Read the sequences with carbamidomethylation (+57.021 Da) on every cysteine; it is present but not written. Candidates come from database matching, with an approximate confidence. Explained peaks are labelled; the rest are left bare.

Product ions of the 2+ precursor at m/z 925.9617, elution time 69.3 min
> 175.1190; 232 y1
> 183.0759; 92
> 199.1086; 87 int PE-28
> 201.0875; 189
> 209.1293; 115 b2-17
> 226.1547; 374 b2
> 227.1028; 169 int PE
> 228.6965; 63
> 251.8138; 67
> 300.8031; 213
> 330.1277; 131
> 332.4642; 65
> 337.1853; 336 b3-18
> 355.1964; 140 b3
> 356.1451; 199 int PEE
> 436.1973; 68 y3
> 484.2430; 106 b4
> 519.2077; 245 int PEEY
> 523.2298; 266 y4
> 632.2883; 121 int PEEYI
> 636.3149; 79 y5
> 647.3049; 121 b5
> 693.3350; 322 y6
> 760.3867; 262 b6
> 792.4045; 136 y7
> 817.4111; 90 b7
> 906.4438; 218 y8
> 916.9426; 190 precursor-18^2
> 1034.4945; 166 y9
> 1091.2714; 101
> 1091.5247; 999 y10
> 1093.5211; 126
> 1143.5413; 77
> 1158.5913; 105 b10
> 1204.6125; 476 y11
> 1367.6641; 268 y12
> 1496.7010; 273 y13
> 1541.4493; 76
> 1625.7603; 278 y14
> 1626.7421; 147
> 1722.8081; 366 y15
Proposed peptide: KPEEYIGQNVGLSTCR
Match confidence: very strong, 99%
Modifications: only the fixed ones
Theoretical neutral mass: 1849.8992 Da
Precursor error: +5.2 ppm
Intensity explained: 83%
Cleavages seen: 14 of 15
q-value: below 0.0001
Neutral mass: 1849.909 Da
Order not shown by the fragments: T14-C15

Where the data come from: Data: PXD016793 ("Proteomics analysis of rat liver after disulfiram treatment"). Sample: Rattus norvegicus. Experimental condition: strain: Sprague-Dawley; material: liver; treatment: disulfiram; dose: 100 mg/kg body weight; medium: standard diet; time: 12 weeks. Enzymatic digestion was performed using trypsin. The fragmentation method was HCD, and the measurements were made on Q Exactive.